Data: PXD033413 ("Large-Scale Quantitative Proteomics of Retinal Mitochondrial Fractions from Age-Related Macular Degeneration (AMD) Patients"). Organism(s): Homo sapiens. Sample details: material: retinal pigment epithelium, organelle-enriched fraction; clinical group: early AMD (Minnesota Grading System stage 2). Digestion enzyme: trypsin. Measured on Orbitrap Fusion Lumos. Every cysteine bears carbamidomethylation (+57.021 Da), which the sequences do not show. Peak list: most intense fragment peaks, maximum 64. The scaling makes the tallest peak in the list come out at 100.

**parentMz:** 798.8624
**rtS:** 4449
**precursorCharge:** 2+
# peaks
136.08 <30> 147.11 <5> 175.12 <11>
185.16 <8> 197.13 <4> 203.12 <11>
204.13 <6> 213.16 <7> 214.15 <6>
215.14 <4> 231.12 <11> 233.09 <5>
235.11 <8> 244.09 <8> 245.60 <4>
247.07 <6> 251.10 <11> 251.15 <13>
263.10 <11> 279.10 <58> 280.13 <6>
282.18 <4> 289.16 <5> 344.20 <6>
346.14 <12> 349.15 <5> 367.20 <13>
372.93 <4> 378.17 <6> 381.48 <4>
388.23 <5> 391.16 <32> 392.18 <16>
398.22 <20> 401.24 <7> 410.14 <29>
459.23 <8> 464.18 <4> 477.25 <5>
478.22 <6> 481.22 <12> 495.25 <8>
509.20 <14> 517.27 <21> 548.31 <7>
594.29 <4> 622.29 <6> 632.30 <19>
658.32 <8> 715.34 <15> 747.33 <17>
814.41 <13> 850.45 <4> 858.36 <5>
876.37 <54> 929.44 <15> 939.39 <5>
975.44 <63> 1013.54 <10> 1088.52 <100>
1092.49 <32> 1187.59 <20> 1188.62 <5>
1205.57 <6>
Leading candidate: YDMVLVEDDEVNR [high]
Formula: C67H105N17O26S; Calculated mass: 1595.7137 Da; Precursor mass error: -2.2 ppm; Matched intensity: 61%; Backbone bonds with an ion: 11 of 12; Neutral mass: 1595.710 Da; Termini: one end was not made by the enzyme
Explained peaks:
| m/z | ion |
|---|---|
| 136.08 | immonium Y |
| 175.12 | y1 |
| 185.16 | VL-CO internal |
| 203.12 | MV-CO internal |
| 213.16 | VL internal |
| 231.12 | MV internal |
| 247.07 | DM internal |
| 251.10 | a2 |
| 279.10 | b2 |
| 289.16 | y2 |
| 344.20 | MVL internal |
| 346.14 | DMV internal |
| 388.23 | y3 |
| 410.14 | b3 |
| 459.23 | DMVL internal |
| 509.20 | b4 |
| 517.27 | y4 |
| 622.29 | b5 |
| 632.30 | y5 |
| 747.33 | y6 |
| 858.36 | y7-H2O |
| 876.37 | y7 |
| 975.44 | y8 |
| 1088.52 | y9 |
| 1187.59 | y10 |